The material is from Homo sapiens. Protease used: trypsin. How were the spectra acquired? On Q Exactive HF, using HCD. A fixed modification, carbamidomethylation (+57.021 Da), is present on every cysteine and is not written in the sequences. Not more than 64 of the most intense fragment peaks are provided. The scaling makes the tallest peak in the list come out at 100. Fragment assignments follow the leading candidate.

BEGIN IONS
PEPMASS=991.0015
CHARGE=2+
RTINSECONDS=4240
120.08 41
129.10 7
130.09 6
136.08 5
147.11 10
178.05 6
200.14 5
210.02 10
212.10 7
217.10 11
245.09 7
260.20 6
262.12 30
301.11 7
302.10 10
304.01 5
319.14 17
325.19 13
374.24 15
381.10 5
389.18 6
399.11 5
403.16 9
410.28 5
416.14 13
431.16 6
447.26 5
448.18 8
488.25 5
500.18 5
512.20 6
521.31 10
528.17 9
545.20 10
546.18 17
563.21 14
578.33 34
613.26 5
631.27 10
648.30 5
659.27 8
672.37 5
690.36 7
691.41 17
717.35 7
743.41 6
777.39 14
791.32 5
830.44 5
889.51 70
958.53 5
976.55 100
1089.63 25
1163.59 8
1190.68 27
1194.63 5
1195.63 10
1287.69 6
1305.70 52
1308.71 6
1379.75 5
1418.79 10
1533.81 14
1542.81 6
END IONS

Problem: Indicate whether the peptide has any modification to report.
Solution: No, nothing to report.

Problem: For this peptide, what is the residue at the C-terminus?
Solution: K (lysine).

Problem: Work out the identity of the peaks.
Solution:
147.11 → y1 +K
260.20 → y2 +I
374.24 → y3 +N
521.31 → y4 +F
578.33 → y5 +G
691.41 → y6 +L
889.51 → y8 +PT
976.55 → y9 +S
1089.63 → y10 +I
1190.68 → y11 +T
1305.70 → y12 +D
1418.79 → y13 +I
1533.81 → y14 +D
262.12 → b2 +FN
319.14 → b3 +G
448.18 → b4 +E
563.21 → b5 +D
791.32 → b7 +ID
129.10 → y1-H2O
130.09 → y1-NH3
958.53 → y9-H2O
1287.69 → y12-H2O
245.09 → b2-NH3
431.16 → b4-NH3
545.20 → b5-H2O
546.18 → b5-NH3
659.27 → b6-NH3
301.11 → int(NGE)
302.10 → int(GED)
416.14 → int(NGED)
120.08 → immonium F

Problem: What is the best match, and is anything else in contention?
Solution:
1. FNGEDIDTISPTLGFNIK (high, 99%)

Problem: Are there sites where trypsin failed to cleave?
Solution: Missed sites: 0.

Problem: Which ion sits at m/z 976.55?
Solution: mz=976.55; ion=y9; description=the last 9 residues (SPTLGFNIK), charge 1+

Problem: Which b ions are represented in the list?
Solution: b2, b3, b4, b5 and b7.